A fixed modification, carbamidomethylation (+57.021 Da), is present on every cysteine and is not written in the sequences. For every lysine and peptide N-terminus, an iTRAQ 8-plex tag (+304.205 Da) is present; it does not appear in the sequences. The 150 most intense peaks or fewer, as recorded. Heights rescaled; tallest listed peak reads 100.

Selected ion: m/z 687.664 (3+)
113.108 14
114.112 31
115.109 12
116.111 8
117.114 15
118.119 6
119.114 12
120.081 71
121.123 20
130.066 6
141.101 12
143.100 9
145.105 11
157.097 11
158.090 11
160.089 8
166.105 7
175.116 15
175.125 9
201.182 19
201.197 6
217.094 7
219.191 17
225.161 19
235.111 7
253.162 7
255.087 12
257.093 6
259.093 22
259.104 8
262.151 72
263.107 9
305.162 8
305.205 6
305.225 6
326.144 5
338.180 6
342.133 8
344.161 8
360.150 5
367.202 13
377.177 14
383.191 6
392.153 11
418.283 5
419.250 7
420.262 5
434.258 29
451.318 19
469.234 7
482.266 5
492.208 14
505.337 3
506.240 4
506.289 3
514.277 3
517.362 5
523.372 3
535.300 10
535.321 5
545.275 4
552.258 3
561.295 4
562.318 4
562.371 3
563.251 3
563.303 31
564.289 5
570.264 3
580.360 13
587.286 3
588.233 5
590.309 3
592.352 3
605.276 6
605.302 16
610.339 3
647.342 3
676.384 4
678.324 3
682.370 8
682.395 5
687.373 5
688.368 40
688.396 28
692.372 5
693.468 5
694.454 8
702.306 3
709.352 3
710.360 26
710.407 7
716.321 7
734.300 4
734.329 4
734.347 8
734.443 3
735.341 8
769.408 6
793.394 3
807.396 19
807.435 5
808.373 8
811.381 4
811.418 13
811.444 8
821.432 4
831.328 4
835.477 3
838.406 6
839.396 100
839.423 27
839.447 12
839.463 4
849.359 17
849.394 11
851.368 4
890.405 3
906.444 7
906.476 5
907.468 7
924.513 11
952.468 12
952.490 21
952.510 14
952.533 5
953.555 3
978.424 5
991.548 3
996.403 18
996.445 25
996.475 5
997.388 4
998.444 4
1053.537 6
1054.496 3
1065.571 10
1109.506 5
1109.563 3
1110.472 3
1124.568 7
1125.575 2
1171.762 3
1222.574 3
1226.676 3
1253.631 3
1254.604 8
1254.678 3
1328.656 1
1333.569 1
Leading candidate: EEFELIFDELDDSR [99%]
Monoisotopic mass: 2059.9893 Da | Bonds covered: 12 of 13 | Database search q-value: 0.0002 | Order not shown by the fragments: E9-L10
Annotation:
113.108,tag reporter
114.112,tag reporter
115.109,tag reporter
116.111,tag reporter
117.114,tag reporter
118.119,tag reporter
119.114,tag reporter
121.123,tag reporter
158.090,y1-NH3
175.116,y1
262.151,y2
360.150,y3-NH3
377.177,y3
434.258,b1
492.208,y4
535.300,a2
563.303,b2
587.286,y5-H2O
682.370,a3
710.360,b3
716.321,y6-H2O
734.329,y6
811.418,a4
839.396,b4
849.359,y7
952.490,b5
978.424,y8-H2O
996.445,y8
1065.571,b6
1109.506,y9
1222.574,y10

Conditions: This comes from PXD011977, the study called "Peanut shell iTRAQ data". The specimen is from Arachis hypogaea. Experimental condition: run type: fraction series; material: shell; extract: high-pH reversed-phase peptide fraction; itraq channels: mixed treatment conditions. Digestion of the proteins employed trypsin. The instrument used was TripleTOF 5600.